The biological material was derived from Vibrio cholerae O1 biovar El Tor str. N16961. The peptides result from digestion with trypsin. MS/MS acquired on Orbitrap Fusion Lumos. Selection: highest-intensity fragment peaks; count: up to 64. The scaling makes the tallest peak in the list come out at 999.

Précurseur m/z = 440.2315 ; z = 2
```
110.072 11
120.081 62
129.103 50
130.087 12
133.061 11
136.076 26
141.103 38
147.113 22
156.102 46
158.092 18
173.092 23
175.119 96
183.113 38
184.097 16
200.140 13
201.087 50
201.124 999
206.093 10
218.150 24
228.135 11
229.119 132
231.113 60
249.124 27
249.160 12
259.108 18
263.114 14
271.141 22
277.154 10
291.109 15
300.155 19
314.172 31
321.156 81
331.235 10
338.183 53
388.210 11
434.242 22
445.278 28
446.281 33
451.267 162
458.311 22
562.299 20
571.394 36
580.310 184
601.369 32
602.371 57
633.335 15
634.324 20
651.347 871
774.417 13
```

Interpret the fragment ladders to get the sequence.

The 2+ precursor at m/z 440.2315 corresponds to a neutral mass of 878.448 Da.

y-ion ladder, read starting at the C-terminus, from H2O plus a proton (19.018):
y1 175.119: +156.101 = R
y2 338.183: +163.064 = Y
y3 451.267: +113.084 = L/I
y4 580.310: +129.043 = E
y5 651.347: +71.037 = A
Delta (MH+ - last y): 228.11 = a gap consistent with D + L/I, or E + V, or M + P

b ions in order from the N-terminus, measured from a proton (1.007):
b2 229.119: +228.112 = a gap consistent with D + L/I, or E + V, or M + P
b3 300.155: +71.036 = A

These singly charged ions give only part of the sequence: [228.112]AELYR. L stands for leucine or isoleucine, which have the same mass.

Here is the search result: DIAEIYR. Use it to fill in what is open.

228.112: DI, 228.111 by calculation
Calculated mass 878.450 Da; observed 878.448 Da.

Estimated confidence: 0.98
Peak assignments:
m/z 136.076: immonium Y
m/z 158.092: y1-NH3
m/z 173.092: int AE-CO
m/z 175.119: y1
m/z 201.087: int AE
m/z 201.124: a2
m/z 229.119: b2
m/z 249.160: int IY-CO
m/z 277.154: int IY
m/z 300.155: b3
m/z 314.172: int IAE
m/z 321.156: y2-NH3
m/z 338.183: y2
m/z 434.242: y3-NH3
m/z 451.267: y3
m/z 562.299: y4-H2O
m/z 580.310: y4
m/z 633.335: y5-H2O
m/z 634.324: y5-NH3
m/z 651.347: y5